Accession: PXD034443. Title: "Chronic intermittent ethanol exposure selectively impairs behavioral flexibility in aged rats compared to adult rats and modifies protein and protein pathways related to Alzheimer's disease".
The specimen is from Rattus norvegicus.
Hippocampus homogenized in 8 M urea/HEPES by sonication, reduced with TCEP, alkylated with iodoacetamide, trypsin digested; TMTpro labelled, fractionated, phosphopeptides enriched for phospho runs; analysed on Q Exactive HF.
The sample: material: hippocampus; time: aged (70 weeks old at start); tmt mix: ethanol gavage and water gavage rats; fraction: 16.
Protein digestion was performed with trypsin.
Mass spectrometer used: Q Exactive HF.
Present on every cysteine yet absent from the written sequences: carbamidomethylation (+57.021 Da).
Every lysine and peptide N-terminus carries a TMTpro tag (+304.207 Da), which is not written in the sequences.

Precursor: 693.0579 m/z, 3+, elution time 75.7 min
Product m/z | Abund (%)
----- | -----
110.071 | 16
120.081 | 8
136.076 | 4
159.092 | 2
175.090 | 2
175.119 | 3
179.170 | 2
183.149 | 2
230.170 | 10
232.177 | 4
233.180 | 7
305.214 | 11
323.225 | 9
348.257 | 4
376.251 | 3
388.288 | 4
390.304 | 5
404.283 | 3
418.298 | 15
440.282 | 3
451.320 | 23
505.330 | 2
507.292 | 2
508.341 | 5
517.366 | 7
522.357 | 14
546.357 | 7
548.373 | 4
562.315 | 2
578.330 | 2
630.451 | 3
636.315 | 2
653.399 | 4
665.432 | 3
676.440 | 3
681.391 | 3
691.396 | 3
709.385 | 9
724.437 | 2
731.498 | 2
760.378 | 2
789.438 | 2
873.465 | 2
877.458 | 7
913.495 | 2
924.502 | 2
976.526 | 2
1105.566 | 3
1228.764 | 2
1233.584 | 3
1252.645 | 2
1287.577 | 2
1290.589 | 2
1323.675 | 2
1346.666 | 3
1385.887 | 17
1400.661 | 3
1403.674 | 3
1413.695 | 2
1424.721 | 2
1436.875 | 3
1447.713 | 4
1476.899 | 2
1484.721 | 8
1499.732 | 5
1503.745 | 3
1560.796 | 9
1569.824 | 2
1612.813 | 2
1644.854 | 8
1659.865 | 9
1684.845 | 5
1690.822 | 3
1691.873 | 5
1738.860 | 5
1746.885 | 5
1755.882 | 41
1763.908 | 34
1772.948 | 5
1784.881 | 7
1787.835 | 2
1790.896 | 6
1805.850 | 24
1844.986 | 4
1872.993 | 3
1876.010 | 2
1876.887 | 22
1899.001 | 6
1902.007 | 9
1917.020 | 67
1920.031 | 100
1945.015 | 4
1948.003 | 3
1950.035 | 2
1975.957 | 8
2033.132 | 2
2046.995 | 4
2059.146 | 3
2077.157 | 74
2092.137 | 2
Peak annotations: y1+ = 451.320, y2+ = 508.341, y8+ = 1233.584, y9+ = 1346.666, y10+ = 1447.713, y11+ = 1560.796, y12+ = 1659.865, b1+ = 418.298, b2+ = 517.366, b3+ = 630.451, b4+ = 731.498, b11+ = 1569.824, a1+ = 390.304, precursor+ = 2077.157, tag ion = 305.214
Sequence: LVLTLQTNACEGK with a sodium ion in place of a proton (+21.982 Da); the site is not settled (toss-up)